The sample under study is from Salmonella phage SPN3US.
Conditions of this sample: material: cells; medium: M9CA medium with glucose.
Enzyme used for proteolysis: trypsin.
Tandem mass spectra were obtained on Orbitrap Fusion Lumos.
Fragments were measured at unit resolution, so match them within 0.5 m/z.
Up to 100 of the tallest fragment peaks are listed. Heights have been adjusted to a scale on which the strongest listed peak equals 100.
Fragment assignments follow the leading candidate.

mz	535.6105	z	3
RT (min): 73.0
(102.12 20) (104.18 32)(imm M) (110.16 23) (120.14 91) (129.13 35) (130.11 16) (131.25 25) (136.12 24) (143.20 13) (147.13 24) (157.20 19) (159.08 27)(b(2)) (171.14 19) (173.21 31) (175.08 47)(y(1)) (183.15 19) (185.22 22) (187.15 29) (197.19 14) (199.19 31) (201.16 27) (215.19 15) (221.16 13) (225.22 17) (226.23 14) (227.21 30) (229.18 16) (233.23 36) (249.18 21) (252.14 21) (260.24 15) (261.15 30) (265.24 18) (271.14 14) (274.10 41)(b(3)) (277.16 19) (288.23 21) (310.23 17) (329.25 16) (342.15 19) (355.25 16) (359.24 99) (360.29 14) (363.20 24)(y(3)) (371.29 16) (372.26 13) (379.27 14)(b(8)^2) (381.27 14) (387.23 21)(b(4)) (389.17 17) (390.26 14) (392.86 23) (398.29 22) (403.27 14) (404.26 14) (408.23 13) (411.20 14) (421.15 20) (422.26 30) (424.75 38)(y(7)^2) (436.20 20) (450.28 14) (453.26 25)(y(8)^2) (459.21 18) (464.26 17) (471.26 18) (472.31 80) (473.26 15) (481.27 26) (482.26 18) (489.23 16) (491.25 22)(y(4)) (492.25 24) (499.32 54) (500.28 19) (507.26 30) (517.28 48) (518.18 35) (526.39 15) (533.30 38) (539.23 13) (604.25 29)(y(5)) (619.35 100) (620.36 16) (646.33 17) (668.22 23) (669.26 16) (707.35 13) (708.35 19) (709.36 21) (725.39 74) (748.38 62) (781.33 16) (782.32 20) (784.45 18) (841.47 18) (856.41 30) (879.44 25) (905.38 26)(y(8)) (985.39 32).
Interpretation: SADLISIGPM(ox)LQGMR
Confidence: moderate, 75%
Next best: SADLISIGPMLQGM(ox)R [very low, 15%]
The peaks do not settle the modification site.